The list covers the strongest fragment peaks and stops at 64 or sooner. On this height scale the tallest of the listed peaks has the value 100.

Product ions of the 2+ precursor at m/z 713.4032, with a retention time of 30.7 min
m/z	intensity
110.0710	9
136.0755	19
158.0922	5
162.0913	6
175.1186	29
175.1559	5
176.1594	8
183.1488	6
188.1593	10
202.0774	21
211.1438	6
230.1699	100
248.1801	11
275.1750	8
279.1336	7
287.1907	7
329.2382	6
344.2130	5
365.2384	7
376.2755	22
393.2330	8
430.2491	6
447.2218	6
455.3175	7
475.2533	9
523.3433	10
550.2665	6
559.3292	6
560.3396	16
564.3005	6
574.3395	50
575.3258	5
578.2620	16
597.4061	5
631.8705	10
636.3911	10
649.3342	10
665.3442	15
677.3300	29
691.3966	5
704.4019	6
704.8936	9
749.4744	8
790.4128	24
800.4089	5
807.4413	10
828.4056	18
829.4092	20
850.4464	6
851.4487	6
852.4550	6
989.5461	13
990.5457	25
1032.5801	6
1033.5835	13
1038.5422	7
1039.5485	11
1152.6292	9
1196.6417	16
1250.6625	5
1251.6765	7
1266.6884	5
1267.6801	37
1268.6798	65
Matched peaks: none
Rank 1: no peptide assigned

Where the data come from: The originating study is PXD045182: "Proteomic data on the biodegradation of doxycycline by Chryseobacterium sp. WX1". The sample was obtained from Chryseobacterium sp. P567. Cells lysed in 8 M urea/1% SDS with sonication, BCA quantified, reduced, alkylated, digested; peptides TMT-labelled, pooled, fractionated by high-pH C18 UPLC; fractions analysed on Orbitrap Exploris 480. The sample: strain: WX1; material: cells; time: 24 h; medium: doxycycline degradation medium. Digestion was done with trypsin. Fragmentation: HCD; instrument: Orbitrap Exploris 480.